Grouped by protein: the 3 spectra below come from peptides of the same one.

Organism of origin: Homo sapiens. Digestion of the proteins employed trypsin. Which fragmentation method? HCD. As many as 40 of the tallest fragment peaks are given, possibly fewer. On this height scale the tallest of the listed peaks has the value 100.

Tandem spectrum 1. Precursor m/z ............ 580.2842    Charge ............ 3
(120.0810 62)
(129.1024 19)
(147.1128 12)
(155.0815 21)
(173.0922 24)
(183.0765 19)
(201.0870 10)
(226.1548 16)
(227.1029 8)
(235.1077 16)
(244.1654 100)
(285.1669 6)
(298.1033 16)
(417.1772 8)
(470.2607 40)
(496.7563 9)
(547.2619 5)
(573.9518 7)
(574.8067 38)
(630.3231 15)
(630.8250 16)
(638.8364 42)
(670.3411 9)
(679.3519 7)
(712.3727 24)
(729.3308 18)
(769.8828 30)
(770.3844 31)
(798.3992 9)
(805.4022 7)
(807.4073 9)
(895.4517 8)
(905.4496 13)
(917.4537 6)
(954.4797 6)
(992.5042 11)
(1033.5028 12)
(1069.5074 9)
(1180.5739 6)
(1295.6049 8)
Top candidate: Q[Deamidated]ADFQRPPGAAEPEPK
Match probability: 99%
Fragment ions:
- y_1 +K, 147.1128
- y_2 +P, 244.1654
- y_4 +PE, 470.2607
- y_6 +AE, 670.3411
- y_8 +GA, 798.3992
- y_9 +P, 895.4517
- y_10 +P, 992.5042
- y_10++, 496.7563
- y_11++ +R, 574.8067
- y_12++ +Q, 638.8364
- y_13++ +F, 712.3727
- y_14++ +D, 769.8828
- y_15++ +A, 805.4022
- b_2 +Q[Deamidated]A, 201.0870
- b_10, 1069.5074
- y_1-H2O, 129.1024
- y_2-H2O, 226.1548
- y_12-NH3++, 630.3231
- b_2-H2O, 183.0765
- b_3-H2O, 298.1033
- b_6-H2O, 729.3308
- a_2, 173.0922
- int PG, 155.0815
- int EP, 227.1029
- int QR, 285.1669
- int DFQR, 547.2619
- imm. F, 120.0810
- y_12-NH3++ 13C, 630.8250
- y_14++ 13C, 770.3844

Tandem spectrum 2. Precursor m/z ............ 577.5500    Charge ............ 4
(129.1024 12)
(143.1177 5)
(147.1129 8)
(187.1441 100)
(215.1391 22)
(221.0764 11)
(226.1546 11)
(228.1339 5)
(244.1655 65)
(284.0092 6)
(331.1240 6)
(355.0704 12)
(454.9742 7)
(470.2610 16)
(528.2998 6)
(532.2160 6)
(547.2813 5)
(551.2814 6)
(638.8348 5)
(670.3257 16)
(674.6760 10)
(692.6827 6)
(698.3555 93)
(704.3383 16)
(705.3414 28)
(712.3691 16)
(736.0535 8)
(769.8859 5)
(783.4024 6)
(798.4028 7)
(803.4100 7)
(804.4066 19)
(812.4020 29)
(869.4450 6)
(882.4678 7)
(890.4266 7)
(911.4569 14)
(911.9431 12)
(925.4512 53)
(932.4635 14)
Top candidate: TLAQRQADFQRPPGAAEPEPK
Match probability: 99%
Fragment ions:
- y_1 +K, 147.1129
- y_2 +P, 244.1655
- y_4 +PE, 470.2610
- y_8, 798.4028
- y_12++, 638.8348
- y_13++ +F, 712.3691
- y_14++ +D, 769.8859
- y_18+++, 674.6760
- y_19+++ +A, 698.3555
- y_20+++ +L, 736.0535
- b_2 +TL, 215.1391
- y_1-H2O, 129.1024
- y_2-H2O, 226.1546
- a_2, 187.1441

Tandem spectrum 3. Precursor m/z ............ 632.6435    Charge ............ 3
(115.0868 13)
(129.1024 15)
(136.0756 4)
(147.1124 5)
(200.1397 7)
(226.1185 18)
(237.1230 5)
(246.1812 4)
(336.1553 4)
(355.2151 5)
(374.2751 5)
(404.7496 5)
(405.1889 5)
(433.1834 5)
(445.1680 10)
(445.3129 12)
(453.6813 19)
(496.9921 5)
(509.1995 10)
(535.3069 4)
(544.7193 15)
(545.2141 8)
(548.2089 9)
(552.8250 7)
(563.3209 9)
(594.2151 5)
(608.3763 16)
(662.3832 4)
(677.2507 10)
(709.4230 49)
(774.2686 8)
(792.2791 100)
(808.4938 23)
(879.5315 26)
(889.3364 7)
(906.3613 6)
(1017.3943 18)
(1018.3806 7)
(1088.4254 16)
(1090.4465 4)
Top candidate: [Gln->pyro-Glu]-QSPHDEDPQAVTYAKVK
Match probability: 99%
Fragment ions:
- y_1 +K, 147.1124
- y_2 +V, 246.1812
- y_3 +K, 374.2751
- y_4 +A, 445.3129
- y_5 +Y, 608.3763
- y_6 +T, 709.4230
- y_6++, 355.2151
- y_7 +V, 808.4938
- y_7++, 404.7496
- y_8 +A, 879.5315
- y_10++ +PQ, 552.8250
- b_4, 433.1834
- b_5 +D, 548.2089
- b_6 +E, 677.2507
- b_7 +D, 792.2791
- b_8 +P, 889.3364
- b_8++, 445.1680
- b_9 +Q, 1017.3943
- b_9++, 509.1995
- b_10 +A, 1088.4254
- b_10++, 544.7193
- y_1-H2O, 129.1024
- b_7-H2O, 774.2686
- a_4, 405.1889
- int AK, 200.1397
- int PQ, 226.1185
- int TYA, 336.1553
- int PHDED, 594.2151
- imm. Y, 136.0756

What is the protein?
Leukocyte immunoglobulin-like receptor subfamily B member 4 (LILRB4, Q8NHJ6).

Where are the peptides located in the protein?
TLAQRQADFQRPPGAAEPEPK (290-310), QADFQRPPGAAEPEPK (295-310), QSPHDEDPQAVTYAKVK (348-364).

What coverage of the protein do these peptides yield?
Coverage 8% (38/448 residues).